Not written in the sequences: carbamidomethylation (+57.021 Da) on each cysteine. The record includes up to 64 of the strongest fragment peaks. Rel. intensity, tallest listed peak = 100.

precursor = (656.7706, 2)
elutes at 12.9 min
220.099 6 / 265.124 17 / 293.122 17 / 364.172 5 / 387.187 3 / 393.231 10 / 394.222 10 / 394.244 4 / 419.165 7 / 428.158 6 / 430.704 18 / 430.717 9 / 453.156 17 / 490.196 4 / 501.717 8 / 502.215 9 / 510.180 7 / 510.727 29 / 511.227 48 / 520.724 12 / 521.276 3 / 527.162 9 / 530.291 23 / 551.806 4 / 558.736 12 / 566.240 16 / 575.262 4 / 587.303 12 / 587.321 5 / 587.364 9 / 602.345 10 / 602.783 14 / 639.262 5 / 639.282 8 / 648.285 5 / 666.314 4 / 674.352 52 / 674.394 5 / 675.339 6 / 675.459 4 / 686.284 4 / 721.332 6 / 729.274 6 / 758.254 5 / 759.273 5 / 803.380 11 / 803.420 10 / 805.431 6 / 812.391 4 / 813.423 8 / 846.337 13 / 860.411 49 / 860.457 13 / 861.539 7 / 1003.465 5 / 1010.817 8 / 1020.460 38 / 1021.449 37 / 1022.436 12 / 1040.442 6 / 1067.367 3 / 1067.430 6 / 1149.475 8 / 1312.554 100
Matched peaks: 393.231 [y3]; 430.704 [y8++]; 501.717 [y9-H2O++]; 502.215 [y9-NH3++]; 510.727 [y9++]; 530.291 [y4]; 566.240 [y10-H2O++]; 587.303 [y5]; 803.380 [y7]; 860.411 [y8]; 1067.367 [b9]; 1149.475 [y10]
Ranked matches:
#1 YECGESGHFAR, almost certain, 99%
Modifications: only the fixed ones; Mass error: -2.7 ppm; Explained intensity: 24%; Bond coverage: 8 of 10; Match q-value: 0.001; Precursor neutral mass: 1311.527 Da; Termini: one end was not made by the enzyme

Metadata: Biological source: Arabidopsis thaliana. Sample details: material: seedlings; time: 10 days; extract: anti-GFP immunoprecipitation. Peptides were generated by digestion with trypsin. Instrument used: timsTOF Pro. Fragmentation used: CID.